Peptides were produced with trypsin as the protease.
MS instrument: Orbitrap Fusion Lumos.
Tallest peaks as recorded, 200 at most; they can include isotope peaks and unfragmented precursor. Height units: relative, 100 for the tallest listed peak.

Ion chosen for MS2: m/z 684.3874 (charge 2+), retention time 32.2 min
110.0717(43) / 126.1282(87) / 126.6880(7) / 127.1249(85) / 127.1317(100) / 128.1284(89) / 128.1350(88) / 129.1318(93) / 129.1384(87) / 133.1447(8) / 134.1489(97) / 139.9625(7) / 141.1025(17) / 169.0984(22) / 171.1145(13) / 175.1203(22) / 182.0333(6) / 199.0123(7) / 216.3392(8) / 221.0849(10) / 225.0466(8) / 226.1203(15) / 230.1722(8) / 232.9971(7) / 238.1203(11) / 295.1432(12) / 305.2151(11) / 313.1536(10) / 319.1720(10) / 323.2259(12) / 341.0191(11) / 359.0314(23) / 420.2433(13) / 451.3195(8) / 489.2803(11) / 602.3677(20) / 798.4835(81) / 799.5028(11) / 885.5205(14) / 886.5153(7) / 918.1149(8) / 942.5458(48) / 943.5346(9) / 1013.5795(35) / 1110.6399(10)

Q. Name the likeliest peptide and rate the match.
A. LGSPAGSPVLGISGR
Reliability: 99%

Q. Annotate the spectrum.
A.
| m/z | ion |
|---|---|
| 175.1203 | y1 |
| 319.1720 | y3 |
| 489.2803 | y5 |
| 602.3677 | y6 |
| 798.4835 | y8 |
| 885.5205 | y9 |
| 942.5458 | y10 |
| 1013.5795 | y11 |
| 1110.6399 | y12 |
| 171.1145 | b2 |
| 226.1203 | int PAG |
| 313.1536 | int GSPA |

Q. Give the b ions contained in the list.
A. b2.

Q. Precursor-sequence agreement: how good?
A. The error is +2.5 ppm relative to the theoretical m/z of 684.3857.